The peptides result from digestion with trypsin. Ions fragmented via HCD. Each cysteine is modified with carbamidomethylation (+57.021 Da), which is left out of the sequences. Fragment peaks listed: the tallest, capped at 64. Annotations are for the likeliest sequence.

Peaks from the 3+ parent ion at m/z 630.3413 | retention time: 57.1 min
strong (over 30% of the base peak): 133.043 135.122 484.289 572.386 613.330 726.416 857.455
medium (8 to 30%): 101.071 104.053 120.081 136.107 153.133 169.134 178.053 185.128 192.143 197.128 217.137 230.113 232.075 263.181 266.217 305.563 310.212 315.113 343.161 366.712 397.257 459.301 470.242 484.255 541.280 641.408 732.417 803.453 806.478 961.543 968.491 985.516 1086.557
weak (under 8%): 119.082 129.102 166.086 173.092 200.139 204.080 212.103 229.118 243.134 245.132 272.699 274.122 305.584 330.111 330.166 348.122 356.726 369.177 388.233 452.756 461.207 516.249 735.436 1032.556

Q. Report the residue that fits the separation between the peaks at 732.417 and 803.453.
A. With a residue mass of 71.037, alanine (A) matches the gap of 71.036.

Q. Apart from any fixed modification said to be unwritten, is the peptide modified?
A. Yes, a heavy SILAC label on K3 and a heavy SILAC label on K17.

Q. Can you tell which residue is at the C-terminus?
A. K = lysine.

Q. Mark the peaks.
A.
y1 +K[Label:13C(6)] 153.13
y2 +I 266.22
y3 +M 397.26
y4 +S 484.29
y5 +E 613.33
y6 +L 726.42
y7 +M 857.46
y8 +Q 985.52
y9 +T 1086.56
b3 +AGK[Label:13C(6)] 263.18
b5 +PV 459.30
b6 +I 572.39
b7 +C 732.42
b7^2 366.71
b8 +A 803.45
b9^2 +T 452.76
b10 +Q 1032.56
y1-H2O 135.12
y1-NH3 136.11
y8-NH3 968.49
y8-H2O^2 484.26
a2 101.07
int PV-CO 169.13
int AT 173.09
int GK[Label:13C(6)] 192.14
int PV 197.13
int CA-CO 204.08
int TQ-H2O 212.10
int ML-CO 217.14
int TQ 230.11
int CA 232.08
int LE 243.13
int ML 245.13
int IC 274.12
int PVI 310.21
int ESM-H2O 330.11
int LES 330.17
int ESM 348.12
int MLES 461.21
int PVIC 470.24
int PVICA 541.28
Imm-M 104.05
Imm-C(cam) 133.04

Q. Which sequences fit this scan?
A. AGK[Label:13C(6)]PVICATQMLESMIK[Label:13C(6)]
Conf.: high

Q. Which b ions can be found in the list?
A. b3, b5, b6, b7, b8, b9 and b10.

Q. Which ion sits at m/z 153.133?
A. The peak at m/z 153.133 comes from y1, that is, the last residue (K), charge 1+.